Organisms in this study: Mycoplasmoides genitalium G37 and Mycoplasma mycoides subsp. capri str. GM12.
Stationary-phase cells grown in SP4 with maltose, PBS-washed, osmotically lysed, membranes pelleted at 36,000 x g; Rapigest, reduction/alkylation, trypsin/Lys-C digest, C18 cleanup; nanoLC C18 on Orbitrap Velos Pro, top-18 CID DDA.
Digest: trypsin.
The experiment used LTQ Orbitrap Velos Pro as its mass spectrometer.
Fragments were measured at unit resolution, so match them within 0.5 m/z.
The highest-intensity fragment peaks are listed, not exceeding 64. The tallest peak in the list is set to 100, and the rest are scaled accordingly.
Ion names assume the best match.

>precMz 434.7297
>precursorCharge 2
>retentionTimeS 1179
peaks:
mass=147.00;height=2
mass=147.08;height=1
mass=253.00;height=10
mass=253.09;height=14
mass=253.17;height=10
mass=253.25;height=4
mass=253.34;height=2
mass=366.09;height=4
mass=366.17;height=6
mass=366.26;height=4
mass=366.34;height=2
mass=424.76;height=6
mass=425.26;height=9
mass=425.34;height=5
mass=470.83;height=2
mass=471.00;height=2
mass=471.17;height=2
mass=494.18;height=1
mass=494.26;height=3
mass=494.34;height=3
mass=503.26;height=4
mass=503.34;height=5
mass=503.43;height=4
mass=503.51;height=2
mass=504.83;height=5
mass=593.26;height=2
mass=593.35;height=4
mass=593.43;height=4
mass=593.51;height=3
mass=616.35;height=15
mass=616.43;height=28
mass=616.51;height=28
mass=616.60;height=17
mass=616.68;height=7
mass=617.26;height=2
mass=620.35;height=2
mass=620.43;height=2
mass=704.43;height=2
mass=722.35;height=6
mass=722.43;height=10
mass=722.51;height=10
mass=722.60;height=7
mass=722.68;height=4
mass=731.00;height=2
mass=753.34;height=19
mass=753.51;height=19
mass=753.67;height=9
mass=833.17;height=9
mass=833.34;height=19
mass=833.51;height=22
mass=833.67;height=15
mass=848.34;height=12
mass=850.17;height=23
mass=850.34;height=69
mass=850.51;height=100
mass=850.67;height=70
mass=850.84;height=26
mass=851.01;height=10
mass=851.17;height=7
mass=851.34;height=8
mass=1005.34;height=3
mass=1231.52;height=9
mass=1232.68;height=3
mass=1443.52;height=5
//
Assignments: {"y1 +K": 147.00, "y4 +QVE": 503.34, "y5 +L": 616.51, "y6 +H": 753.51, "b2 +DH": 253.09, "b3 +L": 366.17, "b4 +Q": 494.26, "b5 +V": 593.43, "b6 +E": 722.51, "b6-H2O": 704.43}
Peptide: DHLQVEK
Estimated probability: 85%
Modifications: none | Formula: C37H61N11O13 | Calculated monoisotopic mass: 867.4450 Da | Error: -0.2 ppm | Intensity explained: 13% | Bond coverage: 6 of 6 | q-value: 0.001 | Neutral mass: 867.445 Da | Termini: one end was not made by the enzyme | Stretches of unproven order: none